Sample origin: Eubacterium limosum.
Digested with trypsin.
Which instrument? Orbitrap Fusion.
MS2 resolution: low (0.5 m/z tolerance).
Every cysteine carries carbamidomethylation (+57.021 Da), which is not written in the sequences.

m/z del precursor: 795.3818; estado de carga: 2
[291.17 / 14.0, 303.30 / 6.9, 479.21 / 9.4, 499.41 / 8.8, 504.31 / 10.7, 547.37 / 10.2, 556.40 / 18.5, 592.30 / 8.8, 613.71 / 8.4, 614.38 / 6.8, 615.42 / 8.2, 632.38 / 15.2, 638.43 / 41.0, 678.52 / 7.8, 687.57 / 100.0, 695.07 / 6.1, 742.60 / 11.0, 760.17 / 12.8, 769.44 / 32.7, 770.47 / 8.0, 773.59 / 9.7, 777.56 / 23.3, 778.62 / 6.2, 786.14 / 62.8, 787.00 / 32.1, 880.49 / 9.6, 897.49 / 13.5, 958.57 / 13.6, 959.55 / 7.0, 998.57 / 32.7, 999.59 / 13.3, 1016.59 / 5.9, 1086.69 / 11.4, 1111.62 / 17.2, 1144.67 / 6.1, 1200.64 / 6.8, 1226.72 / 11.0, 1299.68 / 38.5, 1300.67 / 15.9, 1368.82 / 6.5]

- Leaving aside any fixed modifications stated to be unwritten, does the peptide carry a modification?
  No, there is none to report.

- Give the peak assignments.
  y3+ = 291.17; b4+ = 479.21; y5+ = 504.31; y10-H2O++ = 547.37; y10++ = 556.40; b5+ = 592.30; y11++ = 613.71; y6-H2O+ = 614.38; y6-NH3+ = 615.42; y6+ = 632.38; y12-H2O++ = 678.52; y12++ = 687.57; y7+ = 769.44; y7+ 13C = 770.47; precursor-H2O++ = 786.14; y8-NH3+ = 880.49; y8+ = 897.49; b8+ = 958.57; b8+ 13C = 959.55; y9+ = 998.57; y9+ 13C = 999.59; y10+ = 1111.62; b10+ = 1200.64; y11+ = 1226.72; b11+ = 1299.68; b11+ 13C = 1300.67; b12-H2O+ = 1368.82

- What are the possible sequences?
  TDFDLTQHQNVSGK
Estimated confidence: 99%